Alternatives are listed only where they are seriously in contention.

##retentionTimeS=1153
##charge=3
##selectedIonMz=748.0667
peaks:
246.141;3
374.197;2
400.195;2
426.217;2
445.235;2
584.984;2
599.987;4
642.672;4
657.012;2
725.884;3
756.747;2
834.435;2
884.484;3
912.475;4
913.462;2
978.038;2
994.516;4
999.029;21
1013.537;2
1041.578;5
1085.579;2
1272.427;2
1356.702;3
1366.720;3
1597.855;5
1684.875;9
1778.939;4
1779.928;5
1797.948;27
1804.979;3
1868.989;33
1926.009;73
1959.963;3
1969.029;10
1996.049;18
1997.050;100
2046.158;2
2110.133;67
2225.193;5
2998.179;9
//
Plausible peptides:
1. LSRM[Oxidation]TPPLPARVDFSLAGALN (prob. 99%)
Formula: C99H164N28O29S
Share of listed intensity explained: 82%
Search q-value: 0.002
Organism: Rattus norvegicus
Neutral mass: 2241.178 Da
Order not fixed by the main ion series: L1-P7, P9-D13
Peak annotations: 246.141 y2 | 374.197 y4 | 445.235 y5 | 400.195 b7^2 | 912.475 b8 | 725.884 b13^2 | 1597.855 b14 | 1684.875 b15 | 1797.948 b16 | 1868.989 b17 | 1926.009 b18 | 1997.050 b19 | 999.029 b19^2 | 2110.133 b20 | 834.435 b15-NH3^2 | 1779.928 b16-H2O | 1804.979 b17-CH4SO | 884.484 a8 | 1969.029 a19

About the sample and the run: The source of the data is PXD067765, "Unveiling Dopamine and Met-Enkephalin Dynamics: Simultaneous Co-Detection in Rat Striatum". In terms of species, the sample is from Rattus norvegicus. Fast-scan cyclic voltammetry at carbon microelectrodes was used to co-detect dopamine and met-enkephalin release in rat striatal slices under electrical stimulation of varying parameters. Peptides released from slices were captured on C18 microbeads and analysed by mass spectrometry to validate the enkephalin signals. There was no protease digestion in this experiment. The experiment used timsTOF Pro 2 as its mass spectrometer.